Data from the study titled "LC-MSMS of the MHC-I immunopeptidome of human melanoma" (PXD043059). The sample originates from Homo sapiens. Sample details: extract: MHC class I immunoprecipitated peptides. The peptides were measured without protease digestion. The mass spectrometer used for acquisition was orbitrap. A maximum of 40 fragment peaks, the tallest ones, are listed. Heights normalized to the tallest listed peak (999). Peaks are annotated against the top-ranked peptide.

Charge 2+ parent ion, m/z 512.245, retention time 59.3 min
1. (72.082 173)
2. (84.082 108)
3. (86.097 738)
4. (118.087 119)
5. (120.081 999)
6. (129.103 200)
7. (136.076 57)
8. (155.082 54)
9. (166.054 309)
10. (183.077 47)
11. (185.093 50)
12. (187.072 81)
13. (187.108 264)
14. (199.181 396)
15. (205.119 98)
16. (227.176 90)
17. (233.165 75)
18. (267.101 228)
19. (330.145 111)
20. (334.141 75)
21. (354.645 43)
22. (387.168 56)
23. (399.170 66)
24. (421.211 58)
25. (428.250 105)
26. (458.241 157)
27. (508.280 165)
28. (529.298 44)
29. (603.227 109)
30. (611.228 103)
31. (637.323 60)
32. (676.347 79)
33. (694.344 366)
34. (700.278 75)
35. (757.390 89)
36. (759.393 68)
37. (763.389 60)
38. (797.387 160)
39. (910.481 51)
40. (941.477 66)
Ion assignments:
  84.082 K-NH3 immonium
  86.097 L/I immonium
  120.081 F immonium
  155.082 a_2
  166.054 y_1
  183.077 b_2
  187.072 int(GE)
  267.101 y_2
  330.145 b_3
  334.141 int(FGE)
  387.168 b_4
  421.211 y_7^2
  428.250 int(GEKI)
  508.280 y_4
  637.323 y_5
  694.344 y_6
  757.390 b_7
Peptide call: [Gln->pyro-Glu]-QAFGEKITM[Oxidation]
Confidence in the match: high
Mods: cyclisation to pyroglutamate on the N-terminus and oxidation on M9
Calculated mass: 1022.4743 Da
Share of listed intensity explained: 58%
From protein: Syntenin-1 (SDCBP, O00560)
Protein positions: 180-188
Organism: Homo sapiens